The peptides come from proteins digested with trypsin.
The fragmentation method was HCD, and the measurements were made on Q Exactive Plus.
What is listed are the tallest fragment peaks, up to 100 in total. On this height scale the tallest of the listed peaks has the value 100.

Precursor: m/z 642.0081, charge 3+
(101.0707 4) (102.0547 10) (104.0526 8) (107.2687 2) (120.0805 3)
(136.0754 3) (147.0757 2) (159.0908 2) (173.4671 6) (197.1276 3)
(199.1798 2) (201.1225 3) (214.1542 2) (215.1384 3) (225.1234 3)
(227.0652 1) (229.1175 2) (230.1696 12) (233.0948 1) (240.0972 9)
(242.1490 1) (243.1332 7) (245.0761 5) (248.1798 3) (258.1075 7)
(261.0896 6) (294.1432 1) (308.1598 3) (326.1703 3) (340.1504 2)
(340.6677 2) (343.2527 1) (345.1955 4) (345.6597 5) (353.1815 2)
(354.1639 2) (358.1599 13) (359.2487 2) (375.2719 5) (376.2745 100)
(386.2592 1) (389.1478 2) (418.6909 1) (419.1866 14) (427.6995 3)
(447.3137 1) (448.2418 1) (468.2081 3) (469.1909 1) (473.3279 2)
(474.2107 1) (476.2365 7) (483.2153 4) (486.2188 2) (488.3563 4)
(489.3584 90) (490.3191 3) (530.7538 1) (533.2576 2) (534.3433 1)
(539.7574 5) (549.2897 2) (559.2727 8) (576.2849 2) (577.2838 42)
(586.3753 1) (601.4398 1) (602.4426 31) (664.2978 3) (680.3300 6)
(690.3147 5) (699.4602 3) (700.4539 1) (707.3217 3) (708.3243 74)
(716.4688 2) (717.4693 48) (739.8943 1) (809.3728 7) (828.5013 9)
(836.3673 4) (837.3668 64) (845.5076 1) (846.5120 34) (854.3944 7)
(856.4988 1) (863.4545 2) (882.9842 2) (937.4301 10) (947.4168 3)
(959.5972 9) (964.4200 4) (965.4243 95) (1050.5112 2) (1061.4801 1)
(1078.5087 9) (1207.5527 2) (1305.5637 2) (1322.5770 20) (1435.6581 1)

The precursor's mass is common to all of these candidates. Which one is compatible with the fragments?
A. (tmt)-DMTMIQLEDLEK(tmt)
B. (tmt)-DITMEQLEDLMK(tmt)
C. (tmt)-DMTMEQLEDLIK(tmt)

The answer is C. Match counts for b and y ions: 5 for A, 2 for B and 16 for C.

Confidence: 0.99
Explained peaks: imm Q = 101.0707, imm E = 102.0547, imm M = 104.0526, internal-DL-CO = 201.1225, internal-QL-CO = 214.1542, internal-LE-CO = 215.1384, internal-LE-H2O = 225.1234, internal-ED-H2O = 227.0652, internal-DL = 229.1175, whole tag = 230.1696, internal-MT = 233.0948, internal-EQ-H2O = 240.0972, internal-QL = 242.1490, internal-LE = 243.1332, internal-ED = 245.0761, internal-EQ = 258.1075, internal-ME = 261.0896, internal-LED-H2O = 340.1504, b1 = 345.1955, internal-LED = 358.1599, y1-NH3 = 359.2487, y1 = 376.2745, internal-MEQ = 389.1478, a2 = 448.2418, b2 = 476.2365, internal-QLED = 486.2188, y2 = 489.3584, a3 = 549.2897, b3-H2O = 559.2727, b3 = 577.2838, y3 = 602.4426, a4 = 680.3300, b4-H2O = 690.3147, y4-H2O = 699.4602, b4 = 708.3243, y4 = 717.4693, a5 = 809.3728, y5-H2O = 828.5013, b5 = 837.3668, y5 = 846.5120, a6 = 937.4301, b6-H2O = 947.4168, y6 = 959.5972, b6 = 965.4243, a7 = 1050.5112, b7-NH3 = 1061.4801, b7 = 1078.5087, b8 = 1207.5527, b9 = 1322.5770, b10 = 1435.6581